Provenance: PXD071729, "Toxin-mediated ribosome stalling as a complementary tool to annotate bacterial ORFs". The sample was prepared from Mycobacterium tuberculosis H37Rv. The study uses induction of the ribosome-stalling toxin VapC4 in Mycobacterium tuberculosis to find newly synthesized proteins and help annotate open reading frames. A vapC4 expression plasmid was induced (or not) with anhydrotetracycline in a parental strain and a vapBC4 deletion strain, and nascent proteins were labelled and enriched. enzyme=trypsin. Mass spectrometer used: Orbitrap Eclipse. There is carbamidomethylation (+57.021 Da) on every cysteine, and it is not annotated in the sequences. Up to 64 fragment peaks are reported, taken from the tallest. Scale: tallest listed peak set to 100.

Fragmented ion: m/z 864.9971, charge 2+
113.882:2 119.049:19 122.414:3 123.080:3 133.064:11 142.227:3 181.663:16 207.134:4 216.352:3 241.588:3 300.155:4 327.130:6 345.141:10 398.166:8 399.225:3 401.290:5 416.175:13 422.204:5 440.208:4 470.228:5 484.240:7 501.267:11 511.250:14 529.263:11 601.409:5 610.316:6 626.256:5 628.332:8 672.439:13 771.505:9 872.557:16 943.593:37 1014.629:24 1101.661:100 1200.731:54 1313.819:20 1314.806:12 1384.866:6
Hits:
1. AGTDALVSAATVASLILR	almost certain
Monoisotopic mass: 1727.9781 Da; Precursor error: +0.9 ppm; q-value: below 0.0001; Protein: Manganese-exporting P-type ATPase (ctpC, P9WPT5); Neutral mass: 1727.980 Da
What each peak is:
113.882 2 ?
119.049 19 ?
122.414 3 ?
123.080 3 ?
133.064 11 ?
142.227 3 ?
181.663 16 ?
207.134 4 ?
216.352 3 ?
241.588 3 ?
300.155 4 int(DAL)
327.130 6 b(4)-H2O
345.141 10 b(4)
398.166 8 b(5)-H2O
399.225 3 int(DALV)
401.290 5 y(3)
416.175 13 b(5)
422.204 5 ?
440.208 4 ?
470.228 5 ?
484.240 7 ?
501.267 11 a(6)
511.250 14 b(6)-H2O
529.263 11 b(6)
601.409 5 y(5)
610.316 6 b(7)-H2O
626.256 5 ?
628.332 8 b(7)
672.439 13 y(6)
771.505 9 y(7)
872.557 16 y(8)
943.593 37 y(9)
1014.629 24 y(10)
1101.661 100 y(11)
1200.731 54 y(12)
1313.819 20 y(13)
1314.806 12 ?
1384.866 6 y(14)